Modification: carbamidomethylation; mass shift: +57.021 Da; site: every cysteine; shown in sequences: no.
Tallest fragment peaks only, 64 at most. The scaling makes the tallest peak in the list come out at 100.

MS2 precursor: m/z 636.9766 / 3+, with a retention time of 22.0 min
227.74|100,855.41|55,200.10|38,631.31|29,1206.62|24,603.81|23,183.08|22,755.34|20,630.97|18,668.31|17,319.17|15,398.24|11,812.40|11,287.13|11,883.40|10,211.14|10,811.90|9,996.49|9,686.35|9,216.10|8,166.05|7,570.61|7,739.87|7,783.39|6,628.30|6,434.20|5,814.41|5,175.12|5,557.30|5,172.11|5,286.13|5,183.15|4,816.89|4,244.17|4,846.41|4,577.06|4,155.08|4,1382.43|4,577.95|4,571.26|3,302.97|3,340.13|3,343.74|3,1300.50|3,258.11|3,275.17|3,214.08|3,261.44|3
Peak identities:
y1	175.12
y3	319.17
y4	434.20
y5	571.26
y5^2	286.13
y6	668.31
y7	755.34
y8	883.40
y9	996.49
y11	1206.62
y11^2	603.81
y14^2	739.87
y15^2	783.39
y16^2	811.90
y17^2	855.41
y17^3	570.61
b2	200.10
b3	287.13
y17-H2O^2	846.41
b2-NH3	183.08
a2	172.11
precursor-H2O^3	630.97
precursor-NH3^3	631.31
PL-CO internal	183.15
PL internal	211.14
QS internal	216.10
HDS internal	340.13
y16^2 iso1	812.40
Call: AQSGSGSQPLLQSPHDSGR
Estimated probability: 0.99
Molecular formula: C77H125N27O30
Precursor error: -0.3 ppm
Intensity explained: 67%
Cleavages seen: 13 of 18
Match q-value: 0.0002

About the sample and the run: The proteins had been digested by trypsin. How were the ions fragmented? By HCD.